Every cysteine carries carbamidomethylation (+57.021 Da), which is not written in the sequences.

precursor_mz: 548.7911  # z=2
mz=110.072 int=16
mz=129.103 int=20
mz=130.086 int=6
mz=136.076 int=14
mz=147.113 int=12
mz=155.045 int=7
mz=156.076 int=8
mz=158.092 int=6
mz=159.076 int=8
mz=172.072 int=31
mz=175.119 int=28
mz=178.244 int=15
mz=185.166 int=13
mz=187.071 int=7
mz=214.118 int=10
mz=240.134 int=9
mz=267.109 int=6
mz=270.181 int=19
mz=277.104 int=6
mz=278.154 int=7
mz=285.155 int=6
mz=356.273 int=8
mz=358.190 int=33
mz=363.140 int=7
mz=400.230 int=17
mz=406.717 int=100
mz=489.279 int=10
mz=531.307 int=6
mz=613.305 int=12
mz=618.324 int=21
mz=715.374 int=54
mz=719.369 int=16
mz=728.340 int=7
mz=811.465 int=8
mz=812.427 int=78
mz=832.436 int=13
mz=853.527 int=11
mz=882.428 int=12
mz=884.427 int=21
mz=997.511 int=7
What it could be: {"GNLPPEATAAR": "confident"}
Modifications: none
Chemical formula: C46H77N15O16
Calculated monoisotopic mass: 1095.5673 Da
Backbone bonds with an ion: 6 of 10
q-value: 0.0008
Measured neutral mass: 1095.568 Da
Assignments: {"155.045": "b2-17", "158.092": "y1-17", "172.072": "b2", "175.119": "y1", "285.155": "b3", "358.190": "y7^2", "400.230": "y4-18", "406.717": "y8^2", "489.279": "y5", "618.324": "y6", "715.374": "y7", "812.427": "y8"}

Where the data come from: The sample was sourced from Moorella thermoacetica ATCC 39073. The digestion used trypsin. The fragmentation method was HCD, and the measurements were made on Orbitrap Fusion Lumos.